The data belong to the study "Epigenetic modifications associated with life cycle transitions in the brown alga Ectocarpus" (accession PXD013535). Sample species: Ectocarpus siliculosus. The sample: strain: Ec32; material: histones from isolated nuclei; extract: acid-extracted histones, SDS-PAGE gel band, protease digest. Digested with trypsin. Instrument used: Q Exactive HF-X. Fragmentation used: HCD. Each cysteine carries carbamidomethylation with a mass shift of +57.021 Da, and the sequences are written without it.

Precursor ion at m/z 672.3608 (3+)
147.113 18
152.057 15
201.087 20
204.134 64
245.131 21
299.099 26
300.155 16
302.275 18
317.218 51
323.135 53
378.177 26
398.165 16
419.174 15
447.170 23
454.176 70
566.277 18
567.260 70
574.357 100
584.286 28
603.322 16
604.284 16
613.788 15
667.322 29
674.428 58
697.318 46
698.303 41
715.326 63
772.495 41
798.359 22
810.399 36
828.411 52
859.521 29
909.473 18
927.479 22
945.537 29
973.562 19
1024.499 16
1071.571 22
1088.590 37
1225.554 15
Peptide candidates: {"QPGGMLMLVDNSVVGSIIGK": "confident, 99%"}
Modified residues: none
Elemental formula: C87H151N23O27S2
Mass error: +0.7 ppm
Bond coverage: 11 of 19
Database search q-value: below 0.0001
Protein's organism: Ectocarpus siliculosus
Assignments:
y1 147.11
y2 204.13
y3 317.22
y6 574.36
y8 772.50
y9 859.52
y10 973.56
y11 1088.59
b6 584.29
b7 715.33
b8 828.41
b9 927.48
y11-NH3 1071.57
b4-NH3 323.14
b5-NH3 454.18
b6-H2O 566.28
b6-NH3 567.26
b7-H2O 697.32
b7-NH3 698.30
b8-H2O 810.40
b9-H2O 909.47
b10-H2O 1024.50
ML internal 245.13